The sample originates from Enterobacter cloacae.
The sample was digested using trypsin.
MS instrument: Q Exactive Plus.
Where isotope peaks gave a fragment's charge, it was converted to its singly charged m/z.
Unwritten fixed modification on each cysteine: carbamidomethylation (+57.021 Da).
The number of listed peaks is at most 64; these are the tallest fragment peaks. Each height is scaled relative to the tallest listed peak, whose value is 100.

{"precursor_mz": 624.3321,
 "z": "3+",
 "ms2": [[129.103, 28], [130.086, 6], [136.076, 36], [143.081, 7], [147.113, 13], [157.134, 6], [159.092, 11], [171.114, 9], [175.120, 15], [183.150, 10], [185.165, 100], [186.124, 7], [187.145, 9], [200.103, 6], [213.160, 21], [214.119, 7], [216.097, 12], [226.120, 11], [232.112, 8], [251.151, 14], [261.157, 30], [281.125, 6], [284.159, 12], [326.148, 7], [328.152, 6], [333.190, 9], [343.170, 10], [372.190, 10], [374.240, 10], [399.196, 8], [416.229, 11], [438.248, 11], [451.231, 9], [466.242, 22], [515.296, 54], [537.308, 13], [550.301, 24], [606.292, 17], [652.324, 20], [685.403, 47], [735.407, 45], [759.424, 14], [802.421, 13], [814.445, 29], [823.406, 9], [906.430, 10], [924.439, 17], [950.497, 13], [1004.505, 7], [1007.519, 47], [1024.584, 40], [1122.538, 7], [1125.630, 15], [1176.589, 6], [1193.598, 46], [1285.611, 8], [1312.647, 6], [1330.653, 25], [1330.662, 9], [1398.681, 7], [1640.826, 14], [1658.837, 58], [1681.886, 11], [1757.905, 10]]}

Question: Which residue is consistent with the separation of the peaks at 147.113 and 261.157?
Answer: Taking the difference yields 114.044, in agreement with asparagine (N), residue mass 114.043.

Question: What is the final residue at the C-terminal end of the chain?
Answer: Lysine [K].

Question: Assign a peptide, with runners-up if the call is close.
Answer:
  LVSQLHWGGGTPTYLNK	99%

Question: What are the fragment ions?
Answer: 147.113 is y1 +K, 261.157 is y2 +N, 374.240 is y3 +L, 537.308 is y4 +Y, 735.407 is y6 +PT, 950.497 is y9 +GGT, 1007.519 is y10 +G, 1193.598 is y11 +W, 1330.653 is y12 +H, 1658.837 is y15 +SQL, 1757.905 is y16 +V, 213.160 is b2 +LV, 129.103 is y1-H2O, 130.086 is y1-NH3, 1312.647 is y12-H2O, 1640.826 is y15-H2O, 185.165 is a2, 216.097 is int. SQ, 251.151 is int. LH, 466.242 is int. SQLH, 136.076 is Imm-Y, 159.092 is Imm-W

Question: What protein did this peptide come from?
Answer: Coproporphyrinogen-III oxidase (hemN, A0A7H8UB94), residues 104 to 120.

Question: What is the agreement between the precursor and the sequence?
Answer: m/z (calc) = 624.3319; error = +0.4 ppm.

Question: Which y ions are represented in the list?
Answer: y1, y2, y3, y4, y6, y9, y10, y11, y12, y15 and y16.